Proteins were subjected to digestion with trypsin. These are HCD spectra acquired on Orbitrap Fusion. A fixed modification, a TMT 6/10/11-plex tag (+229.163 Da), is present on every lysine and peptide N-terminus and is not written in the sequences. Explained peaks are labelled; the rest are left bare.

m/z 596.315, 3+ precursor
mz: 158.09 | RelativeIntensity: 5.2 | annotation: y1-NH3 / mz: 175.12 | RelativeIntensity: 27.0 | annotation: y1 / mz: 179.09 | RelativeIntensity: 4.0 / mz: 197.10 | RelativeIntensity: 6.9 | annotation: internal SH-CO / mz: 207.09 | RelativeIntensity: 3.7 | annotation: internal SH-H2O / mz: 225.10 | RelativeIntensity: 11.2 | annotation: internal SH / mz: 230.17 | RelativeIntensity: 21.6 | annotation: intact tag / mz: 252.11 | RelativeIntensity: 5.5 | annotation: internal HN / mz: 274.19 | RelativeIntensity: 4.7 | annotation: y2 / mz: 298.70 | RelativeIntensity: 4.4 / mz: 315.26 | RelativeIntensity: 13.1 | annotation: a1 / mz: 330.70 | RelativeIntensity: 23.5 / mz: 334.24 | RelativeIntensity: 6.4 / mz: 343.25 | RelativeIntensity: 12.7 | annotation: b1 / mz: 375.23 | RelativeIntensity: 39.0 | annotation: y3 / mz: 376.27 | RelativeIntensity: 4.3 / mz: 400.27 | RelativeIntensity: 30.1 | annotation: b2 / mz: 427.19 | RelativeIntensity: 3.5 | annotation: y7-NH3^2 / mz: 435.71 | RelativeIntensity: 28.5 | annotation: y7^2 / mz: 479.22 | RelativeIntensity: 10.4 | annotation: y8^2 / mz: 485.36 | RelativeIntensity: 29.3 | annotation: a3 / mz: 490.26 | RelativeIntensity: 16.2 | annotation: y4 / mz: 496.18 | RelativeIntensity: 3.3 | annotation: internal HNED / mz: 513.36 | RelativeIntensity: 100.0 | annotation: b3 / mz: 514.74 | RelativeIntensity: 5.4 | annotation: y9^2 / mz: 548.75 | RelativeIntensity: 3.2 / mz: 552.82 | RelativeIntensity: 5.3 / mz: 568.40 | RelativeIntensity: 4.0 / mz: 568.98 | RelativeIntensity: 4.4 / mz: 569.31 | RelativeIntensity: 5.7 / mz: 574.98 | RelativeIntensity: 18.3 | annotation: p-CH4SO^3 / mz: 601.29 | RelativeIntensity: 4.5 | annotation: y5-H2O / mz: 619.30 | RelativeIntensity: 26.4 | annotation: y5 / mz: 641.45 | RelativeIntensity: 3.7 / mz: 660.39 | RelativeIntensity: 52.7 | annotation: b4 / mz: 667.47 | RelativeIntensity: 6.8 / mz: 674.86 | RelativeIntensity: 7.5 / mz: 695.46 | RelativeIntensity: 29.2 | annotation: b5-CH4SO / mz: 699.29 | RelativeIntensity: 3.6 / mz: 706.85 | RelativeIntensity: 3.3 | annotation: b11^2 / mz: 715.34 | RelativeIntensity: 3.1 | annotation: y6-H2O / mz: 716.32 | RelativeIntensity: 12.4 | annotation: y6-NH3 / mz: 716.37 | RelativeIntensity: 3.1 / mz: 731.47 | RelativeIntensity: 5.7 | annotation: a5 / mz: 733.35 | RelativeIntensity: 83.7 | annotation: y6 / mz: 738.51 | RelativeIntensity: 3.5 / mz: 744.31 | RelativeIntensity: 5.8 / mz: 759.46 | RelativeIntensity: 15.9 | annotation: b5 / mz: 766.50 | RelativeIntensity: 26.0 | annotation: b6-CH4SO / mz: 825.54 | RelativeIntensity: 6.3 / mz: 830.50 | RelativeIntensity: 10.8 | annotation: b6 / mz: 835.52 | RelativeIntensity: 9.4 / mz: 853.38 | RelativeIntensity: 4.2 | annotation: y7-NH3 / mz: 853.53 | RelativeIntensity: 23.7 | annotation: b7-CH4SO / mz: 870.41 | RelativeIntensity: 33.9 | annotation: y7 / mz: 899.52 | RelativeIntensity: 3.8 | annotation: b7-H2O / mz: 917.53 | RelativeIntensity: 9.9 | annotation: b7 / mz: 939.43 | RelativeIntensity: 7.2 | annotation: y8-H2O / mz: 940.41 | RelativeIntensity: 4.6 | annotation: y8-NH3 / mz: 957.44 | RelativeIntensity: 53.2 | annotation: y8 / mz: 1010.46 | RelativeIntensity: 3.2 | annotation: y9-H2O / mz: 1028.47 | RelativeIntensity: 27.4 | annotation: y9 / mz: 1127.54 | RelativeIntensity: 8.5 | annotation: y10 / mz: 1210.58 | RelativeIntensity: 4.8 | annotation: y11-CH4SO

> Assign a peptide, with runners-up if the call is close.
IGIM[Oxidation]VASHNEDTVR
Conf.: 99%

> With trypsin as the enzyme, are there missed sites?
None were missed.

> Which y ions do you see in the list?
y1, y2, y3, y4, y5, y6, y7, y8, y9 and y10.